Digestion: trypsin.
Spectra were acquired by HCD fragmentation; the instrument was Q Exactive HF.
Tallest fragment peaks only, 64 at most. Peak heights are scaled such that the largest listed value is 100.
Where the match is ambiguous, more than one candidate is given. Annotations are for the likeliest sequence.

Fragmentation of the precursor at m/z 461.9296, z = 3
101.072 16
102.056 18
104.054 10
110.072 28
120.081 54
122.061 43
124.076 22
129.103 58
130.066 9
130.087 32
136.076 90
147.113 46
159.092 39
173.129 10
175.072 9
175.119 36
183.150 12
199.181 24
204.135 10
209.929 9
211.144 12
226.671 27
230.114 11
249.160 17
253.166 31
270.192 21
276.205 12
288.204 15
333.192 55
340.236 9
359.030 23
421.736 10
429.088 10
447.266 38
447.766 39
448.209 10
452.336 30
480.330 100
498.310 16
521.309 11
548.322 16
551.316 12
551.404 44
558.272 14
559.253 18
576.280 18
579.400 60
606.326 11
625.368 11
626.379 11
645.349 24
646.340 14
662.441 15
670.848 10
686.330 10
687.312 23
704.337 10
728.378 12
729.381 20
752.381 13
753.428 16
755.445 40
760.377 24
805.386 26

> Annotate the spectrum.
147.113 [y1 +K] | 333.192 [y2 +W] | 576.280 [y4 +QD] | 704.337 [y5 +Q] | 805.386 [y6 +T] | 270.192 [b2 +IR] | 480.330 [b4 +PL] | 579.400 [b5 +V] | 129.103 [y1-H2O] | 130.087 [y1-NH3] | 558.272 [y4-H2O] | 559.253 [y4-NH3] | 686.330 [y5-H2O] | 687.312 [y5-NH3] | 253.166 [b2-NH3] | 175.119 [b3-H2O²⁺] | 662.441 [b6-H2O] | 452.336 [a4] | 551.404 [a5] | 101.072 [imm. Q] | 159.092 [imm. W]

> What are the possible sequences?
IRPLVTQQDWK (99%)

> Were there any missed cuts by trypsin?
It has none.

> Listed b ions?
b2, b4 and b5.

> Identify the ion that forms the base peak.
m/z 480.330 represents b4, namely the first 4 residues (IRPL), charge 1+.